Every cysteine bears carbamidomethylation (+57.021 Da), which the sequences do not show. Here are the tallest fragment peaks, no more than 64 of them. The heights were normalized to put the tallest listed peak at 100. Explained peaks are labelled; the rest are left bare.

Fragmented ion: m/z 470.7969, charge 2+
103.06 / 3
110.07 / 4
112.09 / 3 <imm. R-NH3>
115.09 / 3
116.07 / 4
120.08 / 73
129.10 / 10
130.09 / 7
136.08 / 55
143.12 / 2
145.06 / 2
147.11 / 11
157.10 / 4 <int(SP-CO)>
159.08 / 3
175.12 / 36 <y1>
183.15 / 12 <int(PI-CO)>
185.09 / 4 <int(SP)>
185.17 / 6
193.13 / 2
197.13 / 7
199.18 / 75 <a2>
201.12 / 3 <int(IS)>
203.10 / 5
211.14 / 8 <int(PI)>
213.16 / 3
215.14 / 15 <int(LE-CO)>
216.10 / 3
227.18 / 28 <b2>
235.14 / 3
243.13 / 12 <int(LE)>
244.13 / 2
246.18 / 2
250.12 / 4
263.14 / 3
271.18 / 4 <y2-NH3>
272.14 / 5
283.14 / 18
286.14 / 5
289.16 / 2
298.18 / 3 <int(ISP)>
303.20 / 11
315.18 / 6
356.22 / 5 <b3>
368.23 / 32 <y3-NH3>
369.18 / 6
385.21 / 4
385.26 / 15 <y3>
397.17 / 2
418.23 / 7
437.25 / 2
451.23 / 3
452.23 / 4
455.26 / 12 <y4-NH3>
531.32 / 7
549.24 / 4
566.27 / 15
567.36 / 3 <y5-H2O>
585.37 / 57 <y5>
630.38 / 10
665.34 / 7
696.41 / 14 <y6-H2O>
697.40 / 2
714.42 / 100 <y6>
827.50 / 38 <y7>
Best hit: ILEISPIR (confident, 99%)
Calculated monoisotopic mass: 939.5753 Da
Mass error: +4.2 ppm
Cleavages seen: 5 of 7
Neutral mass: 939.579 Da
Residues the ladder does not order: I4-S5, P6-I7
Further peaks fit a co-eluting peptide: FYVIDGVK (2+), giving y1 147.11, y2 246.18, y3 303.20, y4 418.23, y5 531.32, y6 630.38

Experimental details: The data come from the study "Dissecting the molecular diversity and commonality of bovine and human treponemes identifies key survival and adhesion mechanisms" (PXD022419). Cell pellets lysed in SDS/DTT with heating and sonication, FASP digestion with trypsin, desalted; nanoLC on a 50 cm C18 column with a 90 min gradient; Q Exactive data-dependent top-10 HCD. The proteins were cleaved with trypsin. The instrument in this experiment was Q Exactive.